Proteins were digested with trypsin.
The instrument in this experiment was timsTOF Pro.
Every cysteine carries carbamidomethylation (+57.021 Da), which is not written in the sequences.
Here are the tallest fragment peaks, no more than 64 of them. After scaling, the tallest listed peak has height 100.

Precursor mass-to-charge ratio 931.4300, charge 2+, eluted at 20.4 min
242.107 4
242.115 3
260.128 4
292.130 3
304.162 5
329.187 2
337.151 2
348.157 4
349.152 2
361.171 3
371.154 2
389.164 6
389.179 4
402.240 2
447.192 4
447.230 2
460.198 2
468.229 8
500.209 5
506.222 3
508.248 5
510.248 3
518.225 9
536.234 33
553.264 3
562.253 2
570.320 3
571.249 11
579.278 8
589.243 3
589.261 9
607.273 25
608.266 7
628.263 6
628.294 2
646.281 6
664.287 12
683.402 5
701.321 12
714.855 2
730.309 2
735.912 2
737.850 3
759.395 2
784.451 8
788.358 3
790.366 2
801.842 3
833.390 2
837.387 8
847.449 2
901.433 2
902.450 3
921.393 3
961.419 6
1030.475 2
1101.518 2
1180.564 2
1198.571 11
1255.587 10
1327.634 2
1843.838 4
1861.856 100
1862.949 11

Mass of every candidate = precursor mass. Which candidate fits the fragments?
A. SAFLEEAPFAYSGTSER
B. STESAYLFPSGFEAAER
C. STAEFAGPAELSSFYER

(C)
In terms of matched b and y ions, the counts are 1 for A, 2 for B and 16 for C.

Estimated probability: 0.99
Peaks accounted for: [(1861.856, "p+"), (536.234, "b5+"), (607.273, "b6+"), (664.287, "b7+"), (701.321, "y5+"), (1198.571, "y10+"), (1255.587, "y11+"), (518.225, "b5-H2O+"), (589.261, "b6-H2O+"), (837.387, "y15++"), (389.164, "b4+"), (961.419, "b10+"), (646.281, "b7-H2O+"), (304.162, "y2+"), (260.128, "b3+"), (361.171, "a4+"), (788.358, "y6+"), (242.115, "b3-H2O+"), (371.154, "b4-H2O+"), (1101.518, "y9+"), (1180.564, "y10-H2O+"), (1030.475, "y8+"), (628.294, "y11++"), (901.433, "y7+")]